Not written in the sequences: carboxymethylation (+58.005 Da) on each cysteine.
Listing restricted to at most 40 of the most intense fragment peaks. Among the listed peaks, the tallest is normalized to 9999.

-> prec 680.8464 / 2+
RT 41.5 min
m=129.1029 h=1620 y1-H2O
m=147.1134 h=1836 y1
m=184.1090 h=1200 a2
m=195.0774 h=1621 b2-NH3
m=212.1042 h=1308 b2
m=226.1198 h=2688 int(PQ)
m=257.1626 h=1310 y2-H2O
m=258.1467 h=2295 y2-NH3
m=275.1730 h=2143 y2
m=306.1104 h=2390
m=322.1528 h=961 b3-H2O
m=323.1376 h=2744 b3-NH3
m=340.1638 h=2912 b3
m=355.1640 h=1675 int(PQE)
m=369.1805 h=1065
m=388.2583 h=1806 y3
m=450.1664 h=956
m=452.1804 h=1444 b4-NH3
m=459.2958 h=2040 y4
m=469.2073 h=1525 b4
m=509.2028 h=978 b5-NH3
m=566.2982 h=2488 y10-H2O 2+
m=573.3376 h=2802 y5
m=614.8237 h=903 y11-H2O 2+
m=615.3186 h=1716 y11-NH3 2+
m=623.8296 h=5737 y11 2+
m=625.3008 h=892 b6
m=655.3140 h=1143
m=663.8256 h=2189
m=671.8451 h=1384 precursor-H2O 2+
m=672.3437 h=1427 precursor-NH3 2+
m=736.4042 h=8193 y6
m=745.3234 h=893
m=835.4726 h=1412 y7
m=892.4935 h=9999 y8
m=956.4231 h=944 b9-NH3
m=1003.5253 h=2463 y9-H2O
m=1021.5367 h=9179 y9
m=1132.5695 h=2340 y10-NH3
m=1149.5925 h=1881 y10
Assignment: NPQEGVYNALQK (prob. 0.99)
Intensity explained: 91%; Bonds covered: 11 of 11; Protein: T-cell surface glycoprotein CD3 zeta chain (Cd247, P24161); Residues: 105-116; Taxon: Mus musculus

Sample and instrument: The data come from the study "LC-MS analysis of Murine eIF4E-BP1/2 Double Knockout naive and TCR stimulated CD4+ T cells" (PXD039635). Species sampled: Mus musculus. Conditions of this sample: material: CD4+ T cells. Digest: trypsin. Acquisition was done on Orbitrap Fusion.